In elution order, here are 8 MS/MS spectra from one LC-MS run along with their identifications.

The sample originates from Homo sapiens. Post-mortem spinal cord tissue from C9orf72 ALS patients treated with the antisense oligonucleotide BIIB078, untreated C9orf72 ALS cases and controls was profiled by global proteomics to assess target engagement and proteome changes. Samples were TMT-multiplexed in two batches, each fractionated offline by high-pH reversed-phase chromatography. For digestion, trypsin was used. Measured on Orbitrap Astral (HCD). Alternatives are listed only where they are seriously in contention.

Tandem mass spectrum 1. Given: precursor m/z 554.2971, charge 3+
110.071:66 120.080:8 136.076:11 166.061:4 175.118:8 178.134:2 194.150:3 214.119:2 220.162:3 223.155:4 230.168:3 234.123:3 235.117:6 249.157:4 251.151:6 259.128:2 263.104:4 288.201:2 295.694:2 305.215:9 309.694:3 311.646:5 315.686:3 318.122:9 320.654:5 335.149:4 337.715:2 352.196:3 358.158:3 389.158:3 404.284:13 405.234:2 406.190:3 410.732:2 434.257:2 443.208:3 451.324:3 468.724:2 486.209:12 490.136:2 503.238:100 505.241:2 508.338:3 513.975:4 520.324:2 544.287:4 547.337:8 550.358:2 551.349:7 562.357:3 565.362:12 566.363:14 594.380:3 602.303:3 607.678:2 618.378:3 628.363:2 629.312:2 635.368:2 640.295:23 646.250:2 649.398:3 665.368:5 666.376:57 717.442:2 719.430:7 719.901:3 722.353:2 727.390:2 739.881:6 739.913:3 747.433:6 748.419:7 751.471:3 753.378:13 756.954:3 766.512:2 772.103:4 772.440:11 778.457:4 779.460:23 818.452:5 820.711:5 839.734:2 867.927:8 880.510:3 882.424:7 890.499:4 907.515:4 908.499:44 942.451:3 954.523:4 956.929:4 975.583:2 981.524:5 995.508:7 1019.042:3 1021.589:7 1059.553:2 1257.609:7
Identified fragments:
mz,ion
110.071,immonium H
120.080,immonium F
175.118,y_1
223.155,internal-LH-CO
235.117,internal-HP
251.151,internal-LH
263.104,internal-FD
305.215,tag ion
318.122,y_2-NH3
320.654,y_5^2
335.149,y_2
358.158,internal-DLE
389.158,y_3-NH3
404.284,b_1
406.190,y_3
486.209,y_4-NH3
503.238,y_4
551.349,b_2
628.363,b_8^2
629.312,y_10^2
640.295,y_5
666.376,b_3
751.471,a_4
753.378,y_6
779.460,b_4
880.510,a_5
882.424,y_7
890.499,b_5-H2O
908.499,b_5
995.508,y_8
1021.589,b_6
1257.609,y_10
Best candidate: (+304.21)-VFDLELHPAC(+57.02)R
Certainty: very strong, 99%
Modified residues: a TMTpro tag on the N-terminus and carbamidomethylation on C10 | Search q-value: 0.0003 | From protein: Procollagen C-endopeptidase enhancer 1 (PCOLCE, Q15113) | Precursor neutral mass: 1659.869 Da

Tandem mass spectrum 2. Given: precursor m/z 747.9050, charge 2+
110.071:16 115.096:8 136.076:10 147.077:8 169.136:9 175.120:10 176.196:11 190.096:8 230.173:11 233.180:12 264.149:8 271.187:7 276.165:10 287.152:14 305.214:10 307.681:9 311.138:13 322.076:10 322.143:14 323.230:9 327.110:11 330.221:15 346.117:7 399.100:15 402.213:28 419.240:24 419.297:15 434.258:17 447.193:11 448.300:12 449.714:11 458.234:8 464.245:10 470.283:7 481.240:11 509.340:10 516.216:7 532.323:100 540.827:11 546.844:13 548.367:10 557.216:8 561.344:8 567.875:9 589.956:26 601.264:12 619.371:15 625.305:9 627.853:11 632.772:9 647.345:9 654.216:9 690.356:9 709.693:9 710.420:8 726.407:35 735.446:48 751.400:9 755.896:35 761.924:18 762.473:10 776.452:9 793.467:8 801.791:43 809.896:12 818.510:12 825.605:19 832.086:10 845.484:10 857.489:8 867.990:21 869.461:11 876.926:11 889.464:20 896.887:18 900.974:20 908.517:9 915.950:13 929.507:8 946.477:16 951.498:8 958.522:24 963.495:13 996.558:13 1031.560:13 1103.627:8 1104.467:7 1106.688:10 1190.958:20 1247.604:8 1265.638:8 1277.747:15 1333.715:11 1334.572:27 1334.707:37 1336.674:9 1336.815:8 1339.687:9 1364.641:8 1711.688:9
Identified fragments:
mz,ion
175.120,y_1
305.214,tag ion
402.213,y_3-NH3
419.240,y_3
532.323,y_4
647.345,y_5
845.484,y_7
946.477,b_6-NH3
963.495,b_6
Best candidate: (+304.21)-C(+57.02)QGVVDIPFR
Certainty: strong, 90%
Modified residues: a TMTpro tag on the N-terminus and carbamidomethylation on C1 | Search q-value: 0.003 | From protein: Exonuclease 3'-5' domain-containing protein 2 (EXD2, Q9NVH0) | Precursor neutral mass: 1493.795 Da

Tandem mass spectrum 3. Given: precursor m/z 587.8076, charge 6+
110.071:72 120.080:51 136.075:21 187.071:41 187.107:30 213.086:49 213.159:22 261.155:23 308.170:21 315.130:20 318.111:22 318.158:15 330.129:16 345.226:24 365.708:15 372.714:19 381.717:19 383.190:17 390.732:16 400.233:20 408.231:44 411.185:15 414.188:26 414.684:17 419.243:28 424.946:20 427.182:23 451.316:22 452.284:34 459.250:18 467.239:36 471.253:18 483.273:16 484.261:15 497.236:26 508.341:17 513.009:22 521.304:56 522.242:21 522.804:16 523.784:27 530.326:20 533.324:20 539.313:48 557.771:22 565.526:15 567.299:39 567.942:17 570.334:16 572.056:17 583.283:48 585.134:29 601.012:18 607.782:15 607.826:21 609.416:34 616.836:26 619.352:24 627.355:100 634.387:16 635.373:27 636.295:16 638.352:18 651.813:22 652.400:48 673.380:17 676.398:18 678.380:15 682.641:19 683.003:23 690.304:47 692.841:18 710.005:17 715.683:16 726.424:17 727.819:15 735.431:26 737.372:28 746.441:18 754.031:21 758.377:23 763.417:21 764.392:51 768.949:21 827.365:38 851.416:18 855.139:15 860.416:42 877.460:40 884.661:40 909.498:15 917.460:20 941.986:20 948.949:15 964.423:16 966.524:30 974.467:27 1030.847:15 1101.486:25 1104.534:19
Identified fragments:
mz,ion
110.071,immonium H
120.080,immonium F
308.170,internal-HLG
315.130,internal-QGE
330.129,internal-DVD
383.190,internal-APDV
414.188,y_7^2
427.182,internal-PDVD
452.284,b_1
521.304,b_2-H2O
539.313,b_2
607.782,y_10^2
619.352,internal-PTHLGL
634.387,b_3-H2O
636.295,y_11^2
652.400,b_3
683.003,y_18^3
690.304,y_6
692.841,y_12^2
763.417,b_4-NH3
827.365,y_7
851.416,y_15-H2O^2
860.416,y_15^2
964.423,y_8
966.524,b_6
974.467,y_17^2
1101.486,y_9
Best candidate: (+304.21)-FSLQGELLAPDVDLPTHLGLHHHGEEAER
Certainty: very strong, 99%
Modified residues: a TMTpro tag on the N-terminus | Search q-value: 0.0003 | From protein: RNA polymerase II-associated protein 1 (RPAP1, Q9BWH6) | Precursor neutral mass: 3520.802 Da

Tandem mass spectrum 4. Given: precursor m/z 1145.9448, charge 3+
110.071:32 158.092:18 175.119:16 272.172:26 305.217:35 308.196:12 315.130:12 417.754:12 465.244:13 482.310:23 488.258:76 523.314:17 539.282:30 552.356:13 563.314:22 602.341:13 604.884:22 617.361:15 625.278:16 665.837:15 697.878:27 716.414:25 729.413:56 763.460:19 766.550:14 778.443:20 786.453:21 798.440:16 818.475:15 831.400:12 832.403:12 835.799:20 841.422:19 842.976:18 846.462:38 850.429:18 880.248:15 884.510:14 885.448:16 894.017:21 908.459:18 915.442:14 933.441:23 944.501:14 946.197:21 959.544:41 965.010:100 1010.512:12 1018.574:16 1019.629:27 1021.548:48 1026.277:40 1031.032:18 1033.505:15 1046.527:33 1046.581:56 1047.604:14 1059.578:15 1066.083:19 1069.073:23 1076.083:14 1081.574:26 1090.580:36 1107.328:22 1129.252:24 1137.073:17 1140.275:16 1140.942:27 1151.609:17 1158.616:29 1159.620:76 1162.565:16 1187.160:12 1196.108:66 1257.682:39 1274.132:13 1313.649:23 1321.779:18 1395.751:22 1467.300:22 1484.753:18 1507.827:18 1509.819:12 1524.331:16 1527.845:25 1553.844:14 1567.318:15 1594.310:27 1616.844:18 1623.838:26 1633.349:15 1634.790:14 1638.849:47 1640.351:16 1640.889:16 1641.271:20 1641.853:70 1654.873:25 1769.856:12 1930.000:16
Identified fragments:
mz,ion
110.071,immonium H
158.092,y_1-NH3
175.119,y_1
305.217,tag ion
315.130,internal-DAQ
465.244,internal-DLHV
488.258,y_4
697.878,y_12^2
729.413,b_7^2
766.550,a_2
831.400,y_7
832.403,y_7 iso1
842.976,b_9^2
965.010,b_11^2
1021.548,b_12^2
1081.574,b_13-NH3^2
1140.275,parent-NH3^3
1158.616,y_10
1187.160,b_15-H2O^2
1257.682,y_11
1507.827,y_13
Best candidate: (+304.21)-GK(+304.21)PNWEHLNEDLHVLITVEDAQNR
Certainty: strong, 90%
Modified residues: a TMTpro tag on the N-terminus and a TMTpro tag on K2 | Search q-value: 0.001 | From protein: KH domain-containing RNA-binding protein QKI (QKI, Q96PU8) | Precursor neutral mass: 3434.813 Da

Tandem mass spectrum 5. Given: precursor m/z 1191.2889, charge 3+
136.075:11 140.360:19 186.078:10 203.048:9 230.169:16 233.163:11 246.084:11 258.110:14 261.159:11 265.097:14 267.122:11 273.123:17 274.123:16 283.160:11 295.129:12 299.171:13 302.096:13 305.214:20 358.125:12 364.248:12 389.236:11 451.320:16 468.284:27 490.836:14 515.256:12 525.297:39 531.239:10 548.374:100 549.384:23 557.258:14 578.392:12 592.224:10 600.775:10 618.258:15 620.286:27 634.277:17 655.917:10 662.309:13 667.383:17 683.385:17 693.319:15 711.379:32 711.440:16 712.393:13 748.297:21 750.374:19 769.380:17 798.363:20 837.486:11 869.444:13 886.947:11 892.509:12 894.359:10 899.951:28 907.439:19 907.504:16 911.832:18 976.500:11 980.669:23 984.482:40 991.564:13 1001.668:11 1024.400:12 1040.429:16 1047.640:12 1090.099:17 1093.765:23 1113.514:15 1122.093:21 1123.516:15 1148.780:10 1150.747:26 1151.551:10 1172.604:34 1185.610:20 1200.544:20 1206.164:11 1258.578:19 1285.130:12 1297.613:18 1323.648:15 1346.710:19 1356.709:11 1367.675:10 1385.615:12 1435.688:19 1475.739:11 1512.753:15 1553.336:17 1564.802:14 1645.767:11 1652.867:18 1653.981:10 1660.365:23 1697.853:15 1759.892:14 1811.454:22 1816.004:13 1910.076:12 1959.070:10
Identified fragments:
mz,ion
136.075,immonium Y
299.171,internal-GQI
305.214,tag ion
451.320,y_1
468.284,b_1
490.836,y_3^2
525.297,b_2
548.374,y_2
683.385,a_3
711.379,b_3
711.440,y_7-NH3^2
869.444,b_5
907.504,y_10^2
980.669,y_3
984.482,b_6
1093.765,y_4
1113.514,b_7
1185.610,parent-NH3^3
1200.544,b_8
1385.615,b_10
1512.753,b_21^2
1645.767,b_12
1653.981,y_9
1910.076,y_11-NH3
Best candidate: (+304.21)-YGWSADESGQIFIC(+57.02)SQEESIK(+304.21)PK(+304.21)
Certainty: very strong, 99%
Modified residues: a TMTpro tag on the N-terminus, carbamidomethylation on C14, a TMTpro tag on K21 and a TMTpro tag on K23 | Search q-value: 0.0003 | From protein: Eukaryotic translation initiation factor 3 subunit K (EIF3K, Q9UBQ5) | Precursor neutral mass: 3570.845 Da

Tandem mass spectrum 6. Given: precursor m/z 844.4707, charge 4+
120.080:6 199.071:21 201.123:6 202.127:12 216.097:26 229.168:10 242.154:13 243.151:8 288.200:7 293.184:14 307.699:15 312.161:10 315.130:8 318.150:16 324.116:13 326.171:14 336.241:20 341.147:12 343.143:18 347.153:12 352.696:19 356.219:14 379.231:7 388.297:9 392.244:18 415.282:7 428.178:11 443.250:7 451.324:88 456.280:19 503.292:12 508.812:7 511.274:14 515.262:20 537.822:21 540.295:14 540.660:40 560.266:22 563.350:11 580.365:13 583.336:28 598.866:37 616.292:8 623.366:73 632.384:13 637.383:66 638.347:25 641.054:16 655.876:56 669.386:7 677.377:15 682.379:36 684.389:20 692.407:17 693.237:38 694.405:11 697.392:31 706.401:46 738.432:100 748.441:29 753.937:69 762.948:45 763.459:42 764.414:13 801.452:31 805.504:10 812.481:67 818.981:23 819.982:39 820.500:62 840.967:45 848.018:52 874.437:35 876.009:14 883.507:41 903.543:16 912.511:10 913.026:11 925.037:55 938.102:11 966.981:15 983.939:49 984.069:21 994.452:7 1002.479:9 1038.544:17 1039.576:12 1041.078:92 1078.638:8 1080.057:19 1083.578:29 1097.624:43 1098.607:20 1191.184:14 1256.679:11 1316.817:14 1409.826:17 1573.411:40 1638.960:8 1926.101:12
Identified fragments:
mz,ion
392.244,b_1
443.250,internal-DTIL
451.324,y_1
456.280,internal-TILQ
580.365,y_2
637.383,y_3
655.876,b_6^2
697.392,b_7-H2O^2
706.401,b_7^2
738.432,y_4
753.937,b_8-H2O^2
762.948,b_8^2
883.507,b_10^2
925.037,b_11-H2O^2
1041.078,b_13^2
1097.624,b_14^2
Best candidate: (+304.21)-SEEIK(+304.21)DTILQTVDLVSQETGEK(+304.21)
Certainty: very strong, 99%
Modified residues: a TMTpro tag on the N-terminus, a TMTpro tag on K5 and a TMTpro tag on K22 | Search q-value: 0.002 | From protein: STE20-like serine/threonine-protein kinase (SLK, Q9H2G2) | Precursor neutral mass: 3373.854 Da

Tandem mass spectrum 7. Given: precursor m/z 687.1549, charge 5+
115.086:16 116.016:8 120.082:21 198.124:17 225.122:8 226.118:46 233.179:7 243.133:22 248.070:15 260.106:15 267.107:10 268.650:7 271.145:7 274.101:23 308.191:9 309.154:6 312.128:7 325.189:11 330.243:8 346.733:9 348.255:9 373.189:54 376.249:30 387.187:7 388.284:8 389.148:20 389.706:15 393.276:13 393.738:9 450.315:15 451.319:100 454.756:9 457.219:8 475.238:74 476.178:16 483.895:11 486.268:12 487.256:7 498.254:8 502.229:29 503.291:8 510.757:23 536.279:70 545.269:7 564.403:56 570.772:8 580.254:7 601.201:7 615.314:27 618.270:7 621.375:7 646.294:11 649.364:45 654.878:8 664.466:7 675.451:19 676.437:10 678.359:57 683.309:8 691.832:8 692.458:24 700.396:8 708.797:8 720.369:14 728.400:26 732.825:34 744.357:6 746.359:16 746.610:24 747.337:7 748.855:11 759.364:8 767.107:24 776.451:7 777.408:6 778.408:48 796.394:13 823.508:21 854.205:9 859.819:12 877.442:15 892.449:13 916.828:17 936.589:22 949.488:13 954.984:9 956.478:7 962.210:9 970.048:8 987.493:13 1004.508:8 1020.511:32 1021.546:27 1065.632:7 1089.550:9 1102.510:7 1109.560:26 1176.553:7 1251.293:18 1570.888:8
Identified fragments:
mz,ion
120.082,immonium F
274.101,internal-SGE
346.733,y_3^2
348.255,a_1
373.189,internal-PQF
376.249,b_1
387.187,internal-ISGE
389.148,internal-C(+57.02)ID
451.319,y_1
476.178,internal-SC(+57.02)ID
486.268,internal-PQFL
487.256,internal-LELM
502.229,internal-C(+57.02)IDI
536.279,b_2
564.403,y_2
615.314,internal-PQFLE
621.375,a_3
649.364,b_3
654.878,y_8-NH3^2
692.458,y_3
728.400,internal-PQFLEL
778.408,b_4
823.508,y_4
892.449,b_5
936.589,y_5
949.488,b_6
1020.511,b_7
1065.632,y_6
1089.550,b_8-H2O
Best candidate: (+304.21)-AC(+57.02)IENGASC(+57.02)IDISGEPQFLELMQLK(+304.21)
Certainty: very strong, 99%
Modified residues: a TMTpro tag on the N-terminus, carbamidomethylation on C2, carbamidomethylation on C9 and a TMTpro tag on K25 | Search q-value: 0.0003 | From protein: Saccharopine dehydrogenase-like oxidoreductase (SCCPDH, Q8NBX0) | Precursor neutral mass: 3430.738 Da

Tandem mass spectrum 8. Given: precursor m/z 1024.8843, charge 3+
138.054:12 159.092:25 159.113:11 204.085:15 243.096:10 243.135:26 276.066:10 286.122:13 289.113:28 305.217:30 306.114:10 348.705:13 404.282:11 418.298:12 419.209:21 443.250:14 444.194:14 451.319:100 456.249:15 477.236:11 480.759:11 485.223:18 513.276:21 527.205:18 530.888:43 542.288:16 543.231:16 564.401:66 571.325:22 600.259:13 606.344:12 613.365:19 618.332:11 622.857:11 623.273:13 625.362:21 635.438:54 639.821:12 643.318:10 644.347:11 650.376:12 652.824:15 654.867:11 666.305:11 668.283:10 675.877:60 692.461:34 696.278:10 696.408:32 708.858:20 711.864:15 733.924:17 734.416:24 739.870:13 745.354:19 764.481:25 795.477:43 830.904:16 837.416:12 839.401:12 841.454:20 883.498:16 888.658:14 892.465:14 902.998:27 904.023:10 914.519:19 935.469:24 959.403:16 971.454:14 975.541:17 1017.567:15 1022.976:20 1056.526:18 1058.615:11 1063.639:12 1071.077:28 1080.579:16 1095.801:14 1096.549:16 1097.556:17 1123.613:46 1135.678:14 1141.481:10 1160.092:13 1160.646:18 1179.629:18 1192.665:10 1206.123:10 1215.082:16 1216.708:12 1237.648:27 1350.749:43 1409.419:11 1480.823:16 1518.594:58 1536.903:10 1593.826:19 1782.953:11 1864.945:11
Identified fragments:
mz,ion
289.113,internal-NSS
418.298,b_1
451.319,y_1
456.249,internal-VNLE
564.401,y_2
635.438,y_3
696.408,b_3
764.481,y_4
795.477,b_4
1063.639,y_7
1123.613,b_7
1192.665,y_8
1237.648,b_8
1350.749,b_9
1593.826,b_11
Best candidate: (+304.21)-LMFVNDVNLENSSLEEAVEALK(+304.21)
Certainty: very strong, 99%
Modified residues: a TMTpro tag on the N-terminus and a TMTpro tag on K22 | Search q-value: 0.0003 | From protein: Multiple PDZ domain protein (MPDZ, O75970) | Precursor neutral mass: 3071.631 Da